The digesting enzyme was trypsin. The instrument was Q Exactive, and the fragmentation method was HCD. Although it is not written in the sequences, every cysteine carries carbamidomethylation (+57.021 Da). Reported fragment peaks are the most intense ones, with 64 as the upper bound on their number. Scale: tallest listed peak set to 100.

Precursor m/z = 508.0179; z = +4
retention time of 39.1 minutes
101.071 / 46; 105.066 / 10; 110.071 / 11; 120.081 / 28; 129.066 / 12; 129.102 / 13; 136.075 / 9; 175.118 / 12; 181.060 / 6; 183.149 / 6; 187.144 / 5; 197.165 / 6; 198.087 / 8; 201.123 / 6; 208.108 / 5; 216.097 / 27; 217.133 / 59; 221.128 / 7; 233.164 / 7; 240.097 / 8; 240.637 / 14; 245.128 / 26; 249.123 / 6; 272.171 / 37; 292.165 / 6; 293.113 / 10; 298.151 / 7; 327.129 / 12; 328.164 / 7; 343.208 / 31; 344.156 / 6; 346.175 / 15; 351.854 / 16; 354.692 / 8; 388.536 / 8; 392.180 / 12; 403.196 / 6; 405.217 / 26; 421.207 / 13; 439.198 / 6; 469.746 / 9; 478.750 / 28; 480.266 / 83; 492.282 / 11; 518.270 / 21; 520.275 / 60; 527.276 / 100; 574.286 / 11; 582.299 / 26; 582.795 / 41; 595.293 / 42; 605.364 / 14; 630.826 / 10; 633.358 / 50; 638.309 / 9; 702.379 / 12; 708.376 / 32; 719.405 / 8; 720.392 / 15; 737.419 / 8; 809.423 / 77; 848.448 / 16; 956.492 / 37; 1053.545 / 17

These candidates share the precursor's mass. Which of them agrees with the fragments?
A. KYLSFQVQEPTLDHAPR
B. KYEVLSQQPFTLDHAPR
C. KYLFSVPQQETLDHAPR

KYEVLSQQPFTLDHAPR, option B.

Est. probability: 99%
Fragment assignments:
175.12: y1 +R
272.17: y2 +P
343.21: y3 +A
480.27: y4 +H
240.64: y4(2+)
595.29: y5 +D
298.15: y5(2+)
708.38: y6 +L
354.69: y6(2+)
809.42: y7 +T
405.22: y7(2+)
956.49: y8 +F
478.75: y8(2+)
1053.55: y9 +P
527.28: y9(2+)
351.85: y9(3+)
292.17: b2 +KY
421.21: b3 +E
520.28: b4 +V
633.36: b5 +L
720.39: b6 +S
848.45: b7 +Q
346.18: y6-NH3(2+)
469.75: y8-H2O(2+)
518.27: y9-H2O(2+)
582.30: y10-H2O(2+)
582.80: y10-NH3(2+)
403.20: b3-H2O
702.38: b6-H2O
492.28: a4
605.36: a5
198.09: internal SQ-H2O
201.12: internal LS
216.10: internal SQ
217.13: internal PF-CO
221.13: internal FT-CO
245.13: internal PF
249.12: internal FT
293.11: internal YE
344.16: internal SQQ
392.18: internal YEV
574.29: internal PFTLD
101.07: immonium Q
110.07: immonium H
120.08: immonium F
136.08: immonium Y